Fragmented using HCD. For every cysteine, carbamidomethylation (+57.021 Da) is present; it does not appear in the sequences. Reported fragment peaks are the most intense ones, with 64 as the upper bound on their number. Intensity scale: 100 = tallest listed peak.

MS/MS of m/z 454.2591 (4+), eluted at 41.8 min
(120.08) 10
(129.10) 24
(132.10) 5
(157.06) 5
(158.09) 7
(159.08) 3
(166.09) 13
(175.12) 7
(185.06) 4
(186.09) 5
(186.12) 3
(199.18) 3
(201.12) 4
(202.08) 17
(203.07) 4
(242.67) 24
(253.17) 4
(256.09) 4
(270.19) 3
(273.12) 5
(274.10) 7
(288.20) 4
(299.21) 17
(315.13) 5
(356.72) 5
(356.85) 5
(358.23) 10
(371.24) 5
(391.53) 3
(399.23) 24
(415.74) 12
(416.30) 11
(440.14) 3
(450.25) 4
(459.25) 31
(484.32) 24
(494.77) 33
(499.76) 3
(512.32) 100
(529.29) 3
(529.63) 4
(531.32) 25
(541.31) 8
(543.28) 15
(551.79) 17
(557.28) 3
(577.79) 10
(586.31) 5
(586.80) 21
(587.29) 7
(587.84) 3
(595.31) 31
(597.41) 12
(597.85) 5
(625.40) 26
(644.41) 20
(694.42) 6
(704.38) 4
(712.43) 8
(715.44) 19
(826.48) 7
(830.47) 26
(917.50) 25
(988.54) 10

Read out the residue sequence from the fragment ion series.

For precursor m/z 454.2591 and charge 4+: neutral mass 1813.007 Da.

y ladder, read from the C-terminal end, beginning with water plus a proton (19.018):
y1 175.12: +156.10 = R
y2 288.20: +113.08 = L/I
y3 416.30: +128.10 = K
y4 531.32: +115.02 = D
y5 644.41: +113.09 = L/I
y6 715.44: +71.03 = A
y7 830.47: +115.03 = D
y8 917.50: +87.03 = S
y9 988.54: +71.04 = A
What remains between the final y ion and the whole peptide (MH+)? 825.47 = an unread stretch

b ladder, starting at 1.007 for a proton, read from the N-terminus:
b2 270.19: +269.18 = a gap that may be L/I + R (this step gives no order)
b3 399.23: +129.04 = E
b4 512.32: +113.09 = L/I
b5 625.40: +113.08 = L/I
b6 712.43: +87.03 = S
b7 826.48: +114.05 = N

Putting the steps together: {269.18}ELLSNASDALDKLR. This is not a full sequence. L is written for L/I.

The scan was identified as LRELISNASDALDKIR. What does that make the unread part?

Gap 269.18 -> LR (269.185)
Its calculated mass is 1813.006 Da, and the precursor gives 1813.007.

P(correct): 0.99
Annotated peaks: y1-NH3 (158.09); int(AS) (159.08); y1 (175.12); int(SD-H2O) (185.06); int(NA) (186.09); int(IS) (201.12); int(SN) (202.08); int(SD) (203.07); b2-NH3 (253.17); int(ASD-H2O) (256.09); b2 (270.19); int(SNA) (273.12); int(ASD) (274.10); y2 (288.20); b6++ (356.72); y6++ (358.23); a3 (371.24); b3 (399.23); y7++ (415.74); y3 (416.30); y8-H2O++ (450.25); y8++ (459.25); a4 (484.32); y9++ (494.77); b4 (512.32); y4 (531.32); y10-NH3++ (543.28); y10++ (551.79); y11-H2O++ (586.31); y11-NH3++ (586.80); y11++ (595.31); a5 (597.41); b5 (625.40); y5 (644.41); b6-H2O (694.42); b6 (712.43); y6 (715.44); b7 (826.48); y7 (830.47); y8 (917.50); y9 (988.54)